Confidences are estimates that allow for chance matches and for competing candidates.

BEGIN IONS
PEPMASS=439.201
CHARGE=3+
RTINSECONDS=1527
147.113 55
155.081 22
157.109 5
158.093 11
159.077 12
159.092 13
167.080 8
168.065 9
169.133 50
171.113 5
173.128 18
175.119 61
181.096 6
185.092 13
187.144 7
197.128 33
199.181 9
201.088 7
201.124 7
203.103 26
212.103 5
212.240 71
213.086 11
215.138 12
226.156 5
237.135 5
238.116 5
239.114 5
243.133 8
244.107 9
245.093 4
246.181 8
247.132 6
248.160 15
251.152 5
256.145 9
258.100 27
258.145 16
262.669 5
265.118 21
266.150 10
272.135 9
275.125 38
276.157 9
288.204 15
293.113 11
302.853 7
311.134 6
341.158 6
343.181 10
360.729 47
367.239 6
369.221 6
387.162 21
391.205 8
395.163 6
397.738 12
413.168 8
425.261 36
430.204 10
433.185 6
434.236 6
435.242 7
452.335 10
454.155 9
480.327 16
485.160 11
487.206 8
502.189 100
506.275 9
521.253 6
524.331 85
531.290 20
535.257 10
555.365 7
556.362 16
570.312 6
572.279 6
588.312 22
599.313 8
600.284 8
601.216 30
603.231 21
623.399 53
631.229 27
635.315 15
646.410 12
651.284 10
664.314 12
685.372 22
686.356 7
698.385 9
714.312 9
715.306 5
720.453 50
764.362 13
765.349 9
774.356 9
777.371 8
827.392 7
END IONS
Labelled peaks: y1 147.113 | Imm-W 159.092 | y2 248.160 | y4^2 266.150 | b2 272.135 | int(GPW) 341.158 | b3 387.162 | y3 434.236 | b4-17 485.160 | b4 502.189 | y4 531.290 | y5 588.312 | b5 631.229 | y6 685.372
ID: RDDDEPGPWTK 99%
Modified residues: none
Chemical formula: C56H82N16O21
Backbone bonds with an ion: 9 of 10
Protein: E3 ubiquitin-protein ligase UHRF1 (UHRF1, Q96T88)
Residues: 582-592
Protein's organism: Homo sapiens
Order taken from the database: R1-D2

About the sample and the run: The origin of the sample is Homo sapiens. The sample: strain: A549; material: cells; extract: streptavidin pull-down of biotinylated proteins. Digestion: trypsin. Instrument: Q Exactive HF (fragmentation by HCD).